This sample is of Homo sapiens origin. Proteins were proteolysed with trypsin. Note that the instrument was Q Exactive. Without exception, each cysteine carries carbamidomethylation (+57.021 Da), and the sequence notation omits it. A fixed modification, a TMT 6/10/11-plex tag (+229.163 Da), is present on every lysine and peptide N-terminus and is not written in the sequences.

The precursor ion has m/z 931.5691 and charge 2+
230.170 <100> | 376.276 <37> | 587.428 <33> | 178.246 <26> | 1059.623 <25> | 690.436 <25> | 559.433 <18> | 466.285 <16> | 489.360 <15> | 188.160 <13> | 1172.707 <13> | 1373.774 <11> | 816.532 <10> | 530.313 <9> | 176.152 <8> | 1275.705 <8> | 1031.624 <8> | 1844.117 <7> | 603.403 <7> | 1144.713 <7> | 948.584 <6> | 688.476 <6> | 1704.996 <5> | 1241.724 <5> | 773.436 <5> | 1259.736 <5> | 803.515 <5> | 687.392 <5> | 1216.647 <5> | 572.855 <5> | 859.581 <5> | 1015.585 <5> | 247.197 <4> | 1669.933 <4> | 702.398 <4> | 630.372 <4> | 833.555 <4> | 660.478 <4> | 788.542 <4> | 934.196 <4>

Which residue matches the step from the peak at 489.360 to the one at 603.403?
The step is 114.043; asparagine (N) has residue mass 114.043 and matches it.

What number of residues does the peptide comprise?
Peptide length = 10 residues.

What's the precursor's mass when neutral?
M = (m/z − 1.00728) × 2 = 1861.124 Da.

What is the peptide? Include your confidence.
KTQDQISNIK
Match confidence: high

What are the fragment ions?
230.17 whole tag
376.28 y1
489.36 y2
530.31 b5++
559.43 a1
587.43 b1
603.40 y3
630.37 b7++
660.48 a2
687.39 b8++
688.48 b2
690.44 y4
788.54 a3
803.52 y5
816.53 b3
1031.62 a5
1059.62 b5
1144.71 a6
1172.71 b6
1241.72 b7-H2O
1259.74 b7
1275.71 y9
1373.77 b8